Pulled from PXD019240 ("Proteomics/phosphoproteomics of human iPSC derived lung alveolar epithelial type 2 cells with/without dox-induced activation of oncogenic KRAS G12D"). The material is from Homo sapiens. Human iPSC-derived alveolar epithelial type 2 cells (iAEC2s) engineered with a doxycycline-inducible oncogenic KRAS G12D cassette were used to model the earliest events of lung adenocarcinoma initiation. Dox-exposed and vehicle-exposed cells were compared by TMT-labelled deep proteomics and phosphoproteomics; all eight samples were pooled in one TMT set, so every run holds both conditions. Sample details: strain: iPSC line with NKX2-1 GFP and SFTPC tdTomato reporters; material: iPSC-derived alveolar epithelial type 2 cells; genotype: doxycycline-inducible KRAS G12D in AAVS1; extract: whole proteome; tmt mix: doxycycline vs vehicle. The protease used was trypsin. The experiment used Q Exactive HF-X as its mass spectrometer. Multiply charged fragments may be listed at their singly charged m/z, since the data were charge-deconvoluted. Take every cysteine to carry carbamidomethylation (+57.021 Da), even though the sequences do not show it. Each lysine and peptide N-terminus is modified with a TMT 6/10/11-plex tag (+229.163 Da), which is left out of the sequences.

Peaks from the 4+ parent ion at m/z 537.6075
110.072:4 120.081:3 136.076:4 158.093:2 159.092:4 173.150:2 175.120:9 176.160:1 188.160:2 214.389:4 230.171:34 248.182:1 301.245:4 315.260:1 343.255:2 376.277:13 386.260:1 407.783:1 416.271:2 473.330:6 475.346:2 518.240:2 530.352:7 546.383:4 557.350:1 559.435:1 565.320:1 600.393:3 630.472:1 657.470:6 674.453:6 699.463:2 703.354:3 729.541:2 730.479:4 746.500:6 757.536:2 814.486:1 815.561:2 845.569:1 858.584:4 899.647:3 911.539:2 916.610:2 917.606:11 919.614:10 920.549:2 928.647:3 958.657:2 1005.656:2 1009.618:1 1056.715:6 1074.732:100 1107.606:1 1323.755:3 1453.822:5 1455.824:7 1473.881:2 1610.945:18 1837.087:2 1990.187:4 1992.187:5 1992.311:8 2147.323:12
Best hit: KAVTVVKFNPK
Certainty: highly likely
PTMs: only the fixed ones | Calculated monoisotopic mass: 2146.4013 Da | Mass error: -0.2 ppm | Explained intensity: 20% | Backbone bonds with an ion: 5 of 10 | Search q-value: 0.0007 | Protein: Protein HIRA (HIRA, P54198) | Species: Homo sapiens | Residues the ladder does not order: K1-V3, K7-N9
Fragment matches: 376.277 = y1+, 473.330 = y2+, 757.536 = b3+, 858.584 = b4+, 1056.715 = b6+, 559.435 = a1+, 630.472 = a2+, 729.541 = a3+, 120.081 = imm. F, 230.171 = tag ion